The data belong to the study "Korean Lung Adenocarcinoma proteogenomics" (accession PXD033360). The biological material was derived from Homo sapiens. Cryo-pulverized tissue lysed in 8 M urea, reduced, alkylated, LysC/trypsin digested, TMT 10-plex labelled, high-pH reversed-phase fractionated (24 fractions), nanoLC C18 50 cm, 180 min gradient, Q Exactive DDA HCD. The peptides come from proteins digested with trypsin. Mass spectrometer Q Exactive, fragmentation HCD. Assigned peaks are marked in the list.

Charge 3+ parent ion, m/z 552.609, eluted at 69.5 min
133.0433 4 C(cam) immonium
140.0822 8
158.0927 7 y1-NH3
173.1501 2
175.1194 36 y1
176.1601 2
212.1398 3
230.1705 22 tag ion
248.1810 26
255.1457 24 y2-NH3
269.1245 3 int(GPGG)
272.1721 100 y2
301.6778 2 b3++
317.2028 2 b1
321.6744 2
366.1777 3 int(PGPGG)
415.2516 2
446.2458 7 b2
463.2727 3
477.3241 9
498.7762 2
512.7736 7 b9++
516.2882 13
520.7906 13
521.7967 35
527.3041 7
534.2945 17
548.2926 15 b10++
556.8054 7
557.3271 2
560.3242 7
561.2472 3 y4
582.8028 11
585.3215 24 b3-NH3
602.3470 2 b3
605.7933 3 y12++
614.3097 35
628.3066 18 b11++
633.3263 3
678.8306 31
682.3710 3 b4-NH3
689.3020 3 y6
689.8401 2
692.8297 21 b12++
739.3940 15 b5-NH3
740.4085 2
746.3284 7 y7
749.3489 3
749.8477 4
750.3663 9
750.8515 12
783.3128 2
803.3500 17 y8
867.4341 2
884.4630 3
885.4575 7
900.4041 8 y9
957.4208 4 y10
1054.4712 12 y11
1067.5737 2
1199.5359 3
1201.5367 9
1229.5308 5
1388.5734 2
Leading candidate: [TMT6plex]-SERPGPGGGAC[Carbamidomethyl]EPR (0.99)
Monoisotopic mass: 1654.8048 Da | Intensity explained: 55% | Species: Homo sapiens | Precursor neutral mass: 1654.805 Da | Stretches of unproven order: none